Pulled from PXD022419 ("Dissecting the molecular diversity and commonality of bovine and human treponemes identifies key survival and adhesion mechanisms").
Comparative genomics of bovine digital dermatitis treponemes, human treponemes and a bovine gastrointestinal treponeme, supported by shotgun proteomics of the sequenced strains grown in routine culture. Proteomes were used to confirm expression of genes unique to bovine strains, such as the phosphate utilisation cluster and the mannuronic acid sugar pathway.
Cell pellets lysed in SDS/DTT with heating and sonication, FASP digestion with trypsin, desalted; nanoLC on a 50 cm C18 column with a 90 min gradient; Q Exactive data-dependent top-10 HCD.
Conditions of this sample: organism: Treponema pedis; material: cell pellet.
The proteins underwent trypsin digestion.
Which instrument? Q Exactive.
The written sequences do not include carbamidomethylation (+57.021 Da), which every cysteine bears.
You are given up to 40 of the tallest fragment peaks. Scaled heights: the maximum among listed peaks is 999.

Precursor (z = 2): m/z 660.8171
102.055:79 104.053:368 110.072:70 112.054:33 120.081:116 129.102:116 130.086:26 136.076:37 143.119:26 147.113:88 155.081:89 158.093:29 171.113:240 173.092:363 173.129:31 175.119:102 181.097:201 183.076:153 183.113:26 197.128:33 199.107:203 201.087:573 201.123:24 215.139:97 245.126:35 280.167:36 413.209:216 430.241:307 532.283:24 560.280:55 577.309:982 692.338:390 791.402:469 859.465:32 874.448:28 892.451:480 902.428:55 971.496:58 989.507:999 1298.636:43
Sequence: EAMPTVDFPASR, 99%
Mods: none | Formula: C57H89N15O19S | Share of listed intensity explained: 86% | Bonds covered: 8 of 11 | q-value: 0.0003 | Source protein: Tyrosine--tRNA ligase (tyrS, S6A1P5) | Residues: 323-334 | Observed mass: 1319.620 Da | Order not shown by the fragments: E1-A2, P9-S11
Matched peaks:
102.055 79 a1
104.053 368 immonium M
110.072 70 ?
112.054 33 ?
120.081 116 immonium F
129.102 116 ?
130.086 26 ?
136.076 37 ?
143.119 26 ?
147.113 88 ?
155.081 89 ?
158.093 29 y1-NH3
171.113 240 PT-CO internal
173.092 363 a2
173.129 31 TV-CO internal
175.119 102 y1
181.097 201 PT-H2O internal
183.076 153 b2-H2O
183.113 26 TV-H2O internal
197.128 33 ?
199.107 203 PT internal
201.087 573 b2
201.123 24 TV internal
215.139 97 ?
245.126 35 y2-NH3
280.167 36 ?
413.209 216 ?
430.241 307 y4
532.283 24 ?
560.280 55 y5-NH3
577.309 982 y5
692.338 390 y6
791.402 469 y7
859.465 32 ?
874.448 28 y8-H2O
892.451 480 y8
902.428 55 ?
971.496 58 y9-H2O
989.507 999 y9
1298.636 43 ?